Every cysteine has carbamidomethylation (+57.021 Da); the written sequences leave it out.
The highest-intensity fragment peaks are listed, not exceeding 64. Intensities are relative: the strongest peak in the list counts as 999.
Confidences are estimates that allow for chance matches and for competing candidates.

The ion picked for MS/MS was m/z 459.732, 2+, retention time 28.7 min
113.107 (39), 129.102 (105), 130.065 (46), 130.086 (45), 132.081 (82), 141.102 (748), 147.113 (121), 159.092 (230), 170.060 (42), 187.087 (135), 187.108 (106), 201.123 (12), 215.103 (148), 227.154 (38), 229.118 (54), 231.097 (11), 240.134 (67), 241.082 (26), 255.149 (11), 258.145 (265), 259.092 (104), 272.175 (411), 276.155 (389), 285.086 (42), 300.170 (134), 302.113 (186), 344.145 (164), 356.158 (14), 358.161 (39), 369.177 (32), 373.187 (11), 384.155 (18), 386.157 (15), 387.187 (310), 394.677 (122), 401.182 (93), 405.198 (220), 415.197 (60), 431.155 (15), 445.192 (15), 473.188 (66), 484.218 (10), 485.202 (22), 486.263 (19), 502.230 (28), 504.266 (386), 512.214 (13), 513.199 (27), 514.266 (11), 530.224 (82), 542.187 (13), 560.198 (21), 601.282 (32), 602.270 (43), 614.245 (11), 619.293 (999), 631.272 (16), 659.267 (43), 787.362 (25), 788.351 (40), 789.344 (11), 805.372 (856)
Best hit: IWDVEEK
Confidence: 99%
Close rivals: none found
Order not shown by the fragments: none
Identified fragments: y1 = 147.113; y2 = 276.155; y3 = 405.198; y4 = 504.266; y5 = 619.293; y6 = 805.372; b2 = 300.170; b3 = 415.197; b4 = 514.266; y1-H2O = 129.102; y1-NH3 = 130.086; y2-H2O = 258.145; y3-H2O = 387.187; y5-H2O = 601.282; y5-NH3 = 602.270; y6-H2O = 787.362; y6-NH3 = 788.351; y6-NH3²⁺ = 394.677; a2 = 272.175; int DV-CO = 187.108; int VE-CO = 201.123; int DV = 215.103; int VE = 229.118; int EE-CO = 231.097; int EE-H2O = 241.082; int EE = 259.092; int WD = 302.113; int DVE = 344.145; int VEE = 358.161; int WDV = 401.182; int DVEE = 473.188; int WDVE = 530.224; W immonium = 159.092

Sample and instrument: Sample conditions: run type: standard. Fragmented using HCD. Origin: chemical peptide synthesis.